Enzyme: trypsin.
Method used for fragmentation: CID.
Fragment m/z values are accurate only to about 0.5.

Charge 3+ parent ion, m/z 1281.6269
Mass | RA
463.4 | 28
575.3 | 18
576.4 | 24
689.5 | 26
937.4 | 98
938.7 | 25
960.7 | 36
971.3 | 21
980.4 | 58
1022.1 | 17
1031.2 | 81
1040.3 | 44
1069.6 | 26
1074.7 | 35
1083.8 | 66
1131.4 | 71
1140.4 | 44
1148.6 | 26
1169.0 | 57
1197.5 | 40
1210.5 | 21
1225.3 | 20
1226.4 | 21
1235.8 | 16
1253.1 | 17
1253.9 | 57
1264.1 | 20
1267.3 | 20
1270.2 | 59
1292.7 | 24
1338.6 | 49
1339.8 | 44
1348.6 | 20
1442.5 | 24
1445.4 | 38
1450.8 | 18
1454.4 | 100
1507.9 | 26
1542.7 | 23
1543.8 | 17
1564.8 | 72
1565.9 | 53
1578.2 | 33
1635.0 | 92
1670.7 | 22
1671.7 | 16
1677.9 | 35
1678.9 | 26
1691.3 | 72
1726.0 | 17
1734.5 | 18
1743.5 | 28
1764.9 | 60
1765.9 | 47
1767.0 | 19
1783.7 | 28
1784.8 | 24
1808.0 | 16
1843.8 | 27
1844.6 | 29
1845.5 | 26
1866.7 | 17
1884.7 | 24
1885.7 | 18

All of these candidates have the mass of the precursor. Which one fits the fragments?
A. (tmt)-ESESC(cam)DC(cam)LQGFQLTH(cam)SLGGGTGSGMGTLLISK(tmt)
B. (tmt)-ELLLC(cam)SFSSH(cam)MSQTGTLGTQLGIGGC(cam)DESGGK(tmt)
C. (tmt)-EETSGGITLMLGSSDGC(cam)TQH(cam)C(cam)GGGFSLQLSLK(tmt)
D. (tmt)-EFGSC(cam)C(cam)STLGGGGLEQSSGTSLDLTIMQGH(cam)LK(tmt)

Select A ((tmt)-ESESC(cam)DC(cam)LQGFQLTH(cam)SLGGGTGSGMGTLLISK(tmt)).

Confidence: strong, 90%
Peaks accounted for: y2 = 463.4, b3 = 575.3, y3 = 576.4, y4 = 689.5, b6 = 937.4, y7 = 960.7, y18++ = 980.4, b15++ = 1040.3, b16-H2O++ or y8-NH3 = 1074.7, b16++ = 1083.8, b17++ = 1140.4, y9 = 1148.6, b19++ = 1197.5, b8 = 1210.5, y10 = 1235.8, y23++ = 1253.1, b21-H2O++ = 1267.3, y11 = 1292.7, b9 = 1338.6, b9 isotope = 1339.8, b25++ = 1442.5, y13 = 1450.8, y14 = 1507.9, b11 = 1542.7, b11 isotope = 1543.8, y15 = 1564.8, y15 isotope = 1565.9, b28++ = 1578.2, y29++ = 1635.0, b12 = 1670.7, b12 isotope = 1671.7, y16 = 1677.9, y16 isotope = 1678.9, b31++ = 1734.5, y17 = 1764.9, y17 isotope = 1765.9, b13 = 1783.7, b13 isotope = 1784.8, b14 = 1884.7, b14 isotope = 1885.7